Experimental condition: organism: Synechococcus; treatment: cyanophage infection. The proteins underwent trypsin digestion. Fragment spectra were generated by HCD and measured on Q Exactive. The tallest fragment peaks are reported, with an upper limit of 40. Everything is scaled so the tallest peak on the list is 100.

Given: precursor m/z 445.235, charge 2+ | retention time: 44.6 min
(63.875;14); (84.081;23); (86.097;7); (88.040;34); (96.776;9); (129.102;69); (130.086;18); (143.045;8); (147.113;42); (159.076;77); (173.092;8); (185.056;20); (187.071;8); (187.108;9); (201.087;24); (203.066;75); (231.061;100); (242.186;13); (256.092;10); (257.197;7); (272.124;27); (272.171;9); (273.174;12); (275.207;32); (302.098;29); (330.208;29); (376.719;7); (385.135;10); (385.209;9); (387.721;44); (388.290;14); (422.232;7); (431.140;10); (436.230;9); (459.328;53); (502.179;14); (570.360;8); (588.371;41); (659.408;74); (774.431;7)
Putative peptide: DDAEAIKK
Conf.: 99%
Mods: none
Explained intensity: 89%
Neutral mass: 888.455 Da
Residues whose order the peaks leave open: none
Labelled peaks: 84.081 imm(K-NH3), 86.097 imm(L/I), 88.040 a(1), 129.102 y(1)-H2O, 130.086 y(1)-NH3, 147.113 y(1), 159.076 internal DA-CO, 173.092 internal AE-CO, 187.071 internal DA, 201.087 internal AE, 203.066 a(2), 231.061 b(2), 242.186 internal IK, 257.197 y(2)-H2O, 272.124 internal AEA, 275.207 y(2), 302.098 b(3), 330.208 y(6)++, 385.209 internal AEAI, 387.721 y(7)++, 388.290 y(3), 431.140 b(4), 436.230 precursor-H2O++, 459.328 y(4), 502.179 b(5), 570.360 y(5)-H2O, 588.371 y(5), 659.408 y(6), 774.431 y(7)